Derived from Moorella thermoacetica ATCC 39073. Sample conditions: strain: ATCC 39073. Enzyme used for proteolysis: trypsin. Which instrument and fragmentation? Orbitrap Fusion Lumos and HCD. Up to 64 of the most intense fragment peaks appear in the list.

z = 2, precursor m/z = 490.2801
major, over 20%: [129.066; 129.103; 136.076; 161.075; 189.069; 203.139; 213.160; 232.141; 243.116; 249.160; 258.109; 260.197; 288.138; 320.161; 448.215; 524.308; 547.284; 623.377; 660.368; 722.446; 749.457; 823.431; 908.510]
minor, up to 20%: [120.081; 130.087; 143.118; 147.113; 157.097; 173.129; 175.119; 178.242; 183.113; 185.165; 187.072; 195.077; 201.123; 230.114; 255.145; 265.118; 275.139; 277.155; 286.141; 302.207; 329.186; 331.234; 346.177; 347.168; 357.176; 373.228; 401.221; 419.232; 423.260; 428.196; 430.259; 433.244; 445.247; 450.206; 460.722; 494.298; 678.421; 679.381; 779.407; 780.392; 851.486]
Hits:
1. AGEVVTYLK 0.90
Elemental formula: C45H74N10O14; Error: +7.2 ppm; Share of listed intensity explained: 35%; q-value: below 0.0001; Residues whose order the peaks leave open: none
Peak identities:
mz,ion
129.066,b2
129.103,y1-H2O
130.087,y1-NH3
136.076,imm(Y)
147.113,y1
230.114,a3
258.109,b3
260.197,y2
286.141,int(GEV)
357.176,b4
423.260,y3
524.308,y4
623.377,y5
722.446,y6
851.486,y7
908.510,y8
Likely also present: GVYLVTDGR [z=2] - b2 157.097, y1 175.119, y2 232.141, b3 320.161, y3 347.168, b4 433.244, y4 448.215, y5 547.284, y6 660.368, y7 823.431